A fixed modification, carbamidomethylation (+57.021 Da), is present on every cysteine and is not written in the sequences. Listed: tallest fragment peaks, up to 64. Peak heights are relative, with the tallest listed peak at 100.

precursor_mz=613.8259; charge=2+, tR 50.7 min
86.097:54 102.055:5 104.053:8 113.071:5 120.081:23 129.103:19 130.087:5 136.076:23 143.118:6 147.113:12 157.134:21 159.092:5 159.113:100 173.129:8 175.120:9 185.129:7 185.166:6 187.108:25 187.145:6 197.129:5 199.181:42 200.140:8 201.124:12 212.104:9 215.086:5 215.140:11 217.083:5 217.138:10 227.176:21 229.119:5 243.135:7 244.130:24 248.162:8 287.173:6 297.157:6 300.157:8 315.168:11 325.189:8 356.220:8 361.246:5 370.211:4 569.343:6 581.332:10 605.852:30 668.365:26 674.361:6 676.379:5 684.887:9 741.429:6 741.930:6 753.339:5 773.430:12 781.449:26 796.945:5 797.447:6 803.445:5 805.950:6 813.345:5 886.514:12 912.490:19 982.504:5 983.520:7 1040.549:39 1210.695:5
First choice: SVGAMLSGYITK - almost certain
Theoretical neutral mass: 1225.6377 Da | Mass error: -0.3 ppm | Neutral mass: 1225.637 Da | Residues whose order the peaks leave open: S1-V2, G8-Y9
Assignments:
y1 147.113
y2 248.162
y3 361.246
y5 581.332
y6 668.365
y7 781.449
y8 912.490
y9 983.520
y10 1040.549
b2 187.108
b3 244.130
b4 315.168
y1-18 129.103
y1-17 130.087
b4-18 297.157
a2 159.113
a4 287.173
internal-LS-28 173.129
internal-IT-28 187.145
internal-IT-18 197.129
internal-LS 201.124
internal-IT 215.140
Imm-L/I 86.097
Imm-M 104.053
Imm-Y 136.076
Another precursor seems to contribute: LLELGTPNIIVQNEKR [z=3] - y1 175.120, b2 227.176, b3 356.220, y5 674.361, y6 773.430, y7 886.514, y10 1210.695

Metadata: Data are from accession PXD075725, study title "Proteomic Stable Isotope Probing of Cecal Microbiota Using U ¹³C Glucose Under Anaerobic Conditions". Proteomic stable isotope probing was used to identify active members of mouse cecal microbiota that assimilate carbon from glucose. Cecal microbiota were incubated anaerobically in deoxygenated M9 medium with 100% U-13C glucose, and proteins were analysed by metaproteomics to measure 13C incorporation. Recorded for this sample: organism: mouse cecal microbiota; treatment: 100% U-13C glucose labelling; medium: deoxygenated M9 medium with 0.3 g/L sodium thioglycolate; setting: anaerobic incubation. Protease for the digest: trypsin. Precursors were fragmented using HCD; instrument: Orbitrap Fusion Lumos.